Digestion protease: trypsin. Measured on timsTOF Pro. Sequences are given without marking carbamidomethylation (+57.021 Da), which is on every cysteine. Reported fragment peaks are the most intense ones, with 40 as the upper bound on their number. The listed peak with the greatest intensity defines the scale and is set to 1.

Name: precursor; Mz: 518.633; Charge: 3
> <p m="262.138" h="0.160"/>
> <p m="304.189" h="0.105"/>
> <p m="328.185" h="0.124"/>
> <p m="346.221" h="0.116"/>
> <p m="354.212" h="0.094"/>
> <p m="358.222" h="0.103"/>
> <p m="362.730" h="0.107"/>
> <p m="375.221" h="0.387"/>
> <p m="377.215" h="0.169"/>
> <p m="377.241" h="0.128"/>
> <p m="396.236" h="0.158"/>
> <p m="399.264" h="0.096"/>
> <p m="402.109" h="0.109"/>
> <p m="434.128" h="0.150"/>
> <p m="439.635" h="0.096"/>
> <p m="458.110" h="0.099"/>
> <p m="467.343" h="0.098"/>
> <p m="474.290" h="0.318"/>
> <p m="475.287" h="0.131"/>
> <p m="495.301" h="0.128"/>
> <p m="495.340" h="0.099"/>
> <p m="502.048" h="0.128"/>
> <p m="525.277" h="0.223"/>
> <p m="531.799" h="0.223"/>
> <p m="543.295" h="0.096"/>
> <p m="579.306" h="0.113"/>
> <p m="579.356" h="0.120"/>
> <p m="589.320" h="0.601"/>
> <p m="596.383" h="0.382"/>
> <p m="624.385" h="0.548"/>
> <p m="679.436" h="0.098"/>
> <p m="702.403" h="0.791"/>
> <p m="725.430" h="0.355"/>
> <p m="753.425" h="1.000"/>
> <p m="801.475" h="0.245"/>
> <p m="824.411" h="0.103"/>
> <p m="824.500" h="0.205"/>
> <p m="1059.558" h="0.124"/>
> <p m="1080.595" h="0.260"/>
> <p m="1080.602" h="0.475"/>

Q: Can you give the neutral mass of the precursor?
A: Computed: 1552.877 Da. Method: (m/z − 1.00728) × 3.

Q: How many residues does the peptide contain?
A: The peptide has 13 residues.

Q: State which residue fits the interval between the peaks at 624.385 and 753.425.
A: The spacing of 129.040 matches glutamate (E), whose residue mass is 129.043.

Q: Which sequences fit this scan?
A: RKPLEEVLDVLDK
Conf.: 99%
Could also be: none

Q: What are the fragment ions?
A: 262.138 (y2), 328.185 (internal VLD), 375.221 (y3), 377.215 (b6^2), 467.343 (a4), 474.290 (y4), 495.340 (b4), 531.799 (b9-H2O^2), 589.320 (y5), 596.383 (a5), 624.385 (b5), 702.403 (y6), 725.430 (a6), 753.425 (b6), 801.475 (y7), 1059.558 (y9), 1080.602 (b9)

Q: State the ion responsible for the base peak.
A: The ion observed at m/z 753.425 is b6. It represents the first 6 residues (RKPLEE), charge 1+.